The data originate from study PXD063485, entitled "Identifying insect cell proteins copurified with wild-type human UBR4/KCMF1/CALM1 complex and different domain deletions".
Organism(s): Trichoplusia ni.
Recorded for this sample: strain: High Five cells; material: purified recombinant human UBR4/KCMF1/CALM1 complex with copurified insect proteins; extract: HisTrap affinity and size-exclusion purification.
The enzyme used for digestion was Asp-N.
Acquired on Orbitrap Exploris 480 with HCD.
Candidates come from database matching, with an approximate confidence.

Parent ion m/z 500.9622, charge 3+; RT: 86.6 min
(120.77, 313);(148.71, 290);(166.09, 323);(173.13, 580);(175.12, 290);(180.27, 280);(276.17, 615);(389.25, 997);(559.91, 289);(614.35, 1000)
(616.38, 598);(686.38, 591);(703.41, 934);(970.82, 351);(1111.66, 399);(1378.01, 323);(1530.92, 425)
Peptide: SIKLGDLASNIITR
How sure: 0.90
Elemental formula: C65H117N19O21
Theoretical neutral mass: 1499.8671 Da
Error: -1.6 ppm
Cleavages seen: 6 of 13
Protein match: Uncharacterized protein LOC113495989 isoform X1 (LOC113495989, A0A7E5VRB3)
Position in protein: 1707-1720
Precursor neutral mass: 1499.865 Da
Residues whose order the peaks leave open: S1-D6, L7-A8, N10-I11
Ions assigned: 614.35 is b(6); 389.25 is y(3); 703.41 is y(6); 276.17 is y(2); 616.38 is y(5); 686.38 is y(6)-NH3; 173.13 is a(2); 175.12 is y(1)